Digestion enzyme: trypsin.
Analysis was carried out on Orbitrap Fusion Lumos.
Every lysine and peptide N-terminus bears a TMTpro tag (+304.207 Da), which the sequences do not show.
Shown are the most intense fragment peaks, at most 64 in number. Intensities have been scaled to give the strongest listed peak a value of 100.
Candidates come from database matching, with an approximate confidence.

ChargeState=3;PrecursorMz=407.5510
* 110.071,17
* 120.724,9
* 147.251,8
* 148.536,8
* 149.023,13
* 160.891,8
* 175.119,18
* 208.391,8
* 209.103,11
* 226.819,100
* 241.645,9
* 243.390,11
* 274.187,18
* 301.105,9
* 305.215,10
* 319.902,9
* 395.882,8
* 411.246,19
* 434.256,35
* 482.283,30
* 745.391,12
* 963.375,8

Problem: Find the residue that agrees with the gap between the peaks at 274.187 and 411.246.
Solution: The interval measures 137.059 and matches histidine (H), residue mass 137.059.

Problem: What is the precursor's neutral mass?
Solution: It comes to 1219.631 Da, via (m/z − 1.00728) × 3.

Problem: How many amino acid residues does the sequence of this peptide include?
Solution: It has 8 residues.

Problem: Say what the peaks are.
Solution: b1 = 434.256, y4 = 482.283, y3 = 411.246, y1 = 175.119, y2 = 274.187, Imm-H = 110.071, intact tag = 305.215, y4++ = 241.645

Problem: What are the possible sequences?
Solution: EM[+15.9949]SAAHVR
Conf.: very high

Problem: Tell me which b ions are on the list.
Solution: b1.

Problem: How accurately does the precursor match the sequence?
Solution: Calculated m/z 407.5507 implies an error of +0.6 ppm.

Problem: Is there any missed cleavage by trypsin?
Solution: Missed cleavages: none.

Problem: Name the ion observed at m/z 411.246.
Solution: Peak at m/z 411.246, assigned y3: the last 3 residues (HVR), charge 1+.